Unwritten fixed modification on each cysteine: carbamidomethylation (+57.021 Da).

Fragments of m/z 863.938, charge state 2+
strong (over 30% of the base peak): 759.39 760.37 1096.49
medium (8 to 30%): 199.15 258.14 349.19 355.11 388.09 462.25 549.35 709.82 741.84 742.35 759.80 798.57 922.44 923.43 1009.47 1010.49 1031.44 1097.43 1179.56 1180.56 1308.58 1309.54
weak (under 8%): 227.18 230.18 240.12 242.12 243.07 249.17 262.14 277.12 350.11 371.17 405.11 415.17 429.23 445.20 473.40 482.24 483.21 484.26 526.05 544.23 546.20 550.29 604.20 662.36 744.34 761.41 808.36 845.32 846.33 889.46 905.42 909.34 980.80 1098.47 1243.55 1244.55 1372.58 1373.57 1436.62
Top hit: LLQEM(ox)SSYPLSLSSR, probability 0.99
Mods: oxidation on M5; Formula: C74H123N19O26S; Theoretical neutral mass: 1725.8607 Da; Share of listed intensity explained: 56%; Cleavages seen: 12 of 14; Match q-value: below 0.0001; Organism: Trichodesmium erythraeum; Neutral mass: 1725.861 Da; Residues the ladder does not order: S14-R15
Fragment assignments: 262.14 (y2), 349.19 (y3), 462.25 (y4), 549.35 (y5), 662.36 (y6), 759.39 (y7), 922.44 (y8), 1009.47 (y9), 1096.49 (y10), 1243.55 (y11), 1372.58 (y12), 227.18 (b2), 355.11 (b3), 484.26 (b4), 445.20 (y4-17), 742.35 (y7-17), 905.42 (y8-17), 741.84 (y13-18^2), 798.57 (y14-18^2), 199.15 (a2), 350.11 (y3 isotope), 550.29 (y5 isotope), 923.43 (y8 isotope), 1010.49 (y9 isotope), 1097.43 (y10 isotope), 1244.55 (y11 isotope), 1373.57 (y12 isotope)

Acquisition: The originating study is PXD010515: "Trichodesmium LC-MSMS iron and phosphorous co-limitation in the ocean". The sample under study is from Trichodesmium erythraeum IMS101. The sample: strain: IMS101. The protease here was trypsin. What were the spectra measured on? Orbitrap Fusion. MS2 resolution: low (0.5 m/z tolerance).